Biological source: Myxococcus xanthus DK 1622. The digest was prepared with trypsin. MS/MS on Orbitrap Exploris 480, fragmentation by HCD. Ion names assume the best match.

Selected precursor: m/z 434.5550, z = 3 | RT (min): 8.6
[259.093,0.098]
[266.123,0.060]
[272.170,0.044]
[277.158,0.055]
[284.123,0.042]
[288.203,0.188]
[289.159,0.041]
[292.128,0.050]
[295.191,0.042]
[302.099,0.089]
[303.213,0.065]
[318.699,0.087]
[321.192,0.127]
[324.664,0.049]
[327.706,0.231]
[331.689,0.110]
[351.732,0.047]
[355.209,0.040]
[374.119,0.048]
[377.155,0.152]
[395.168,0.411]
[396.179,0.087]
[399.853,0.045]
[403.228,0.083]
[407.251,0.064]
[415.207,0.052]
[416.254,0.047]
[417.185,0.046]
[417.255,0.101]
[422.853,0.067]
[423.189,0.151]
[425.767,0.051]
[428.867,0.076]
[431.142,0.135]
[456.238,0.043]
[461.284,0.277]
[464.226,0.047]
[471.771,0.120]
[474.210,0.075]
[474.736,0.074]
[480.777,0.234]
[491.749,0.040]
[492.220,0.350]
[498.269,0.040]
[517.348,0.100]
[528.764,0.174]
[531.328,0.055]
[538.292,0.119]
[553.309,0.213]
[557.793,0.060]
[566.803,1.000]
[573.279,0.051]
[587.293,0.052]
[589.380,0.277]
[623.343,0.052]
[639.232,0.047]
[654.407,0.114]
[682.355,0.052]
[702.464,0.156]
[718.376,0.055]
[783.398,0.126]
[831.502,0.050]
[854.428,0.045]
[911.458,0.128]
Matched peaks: 355.209 [y3 +HAK], 553.309 [y5 +PT], 277.158 [y5++], 682.355 [y6 +E], 783.398 [y7 +T], 854.428 [y8 +A], 911.458 [y9 +G], 456.238 [y9++], 491.749 [y10++ +A], 573.279 [y11++ +Y]
Match: GVYAGATEPTHAK
Confidence: 0.90
Modified residues: none
Chemical formula: C57H88N16O19
Precursor mass error: +1.5 ppm
Matched intensity: 11%
Backbone bonds with an ion: 8 of 12
Organism: Myxococcus xanthus